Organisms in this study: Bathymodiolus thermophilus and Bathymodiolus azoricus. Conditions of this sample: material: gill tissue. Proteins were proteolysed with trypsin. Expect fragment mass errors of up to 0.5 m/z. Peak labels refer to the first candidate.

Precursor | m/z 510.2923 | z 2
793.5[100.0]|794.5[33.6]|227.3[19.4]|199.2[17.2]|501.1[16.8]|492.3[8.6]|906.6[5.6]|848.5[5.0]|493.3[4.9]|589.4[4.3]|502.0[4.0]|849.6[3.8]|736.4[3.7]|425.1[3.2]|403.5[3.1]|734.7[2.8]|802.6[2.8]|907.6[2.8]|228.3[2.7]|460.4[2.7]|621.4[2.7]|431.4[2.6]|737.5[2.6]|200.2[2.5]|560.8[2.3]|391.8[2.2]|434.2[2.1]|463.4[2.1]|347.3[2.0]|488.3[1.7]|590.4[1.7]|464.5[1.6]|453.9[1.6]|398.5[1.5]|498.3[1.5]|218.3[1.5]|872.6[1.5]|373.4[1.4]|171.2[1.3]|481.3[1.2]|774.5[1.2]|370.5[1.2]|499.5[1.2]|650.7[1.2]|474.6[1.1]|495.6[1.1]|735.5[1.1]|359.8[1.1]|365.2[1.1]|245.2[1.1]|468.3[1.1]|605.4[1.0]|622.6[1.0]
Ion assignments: 347.3 is y3, 460.4 is y4, 589.4 is y5, 736.4 is y6, 793.5 is y7, 906.6 is y8, 227.3 is b2, 431.4 is b4, 802.6 is b7, 199.2 is a2, 501.1 is prec-H2O^2+, 590.4 is y5 iso1, 794.5 is y7 iso1, 907.6 is y8 iso1
What it could be:
#1 ILGFELEAK 99%
Modified residues: none
Precursor error: +0.1 ppm
Intensity explained: 72%
Precursor neutral mass: 1018.570 Da
Residues the ladder does not order: A8-K9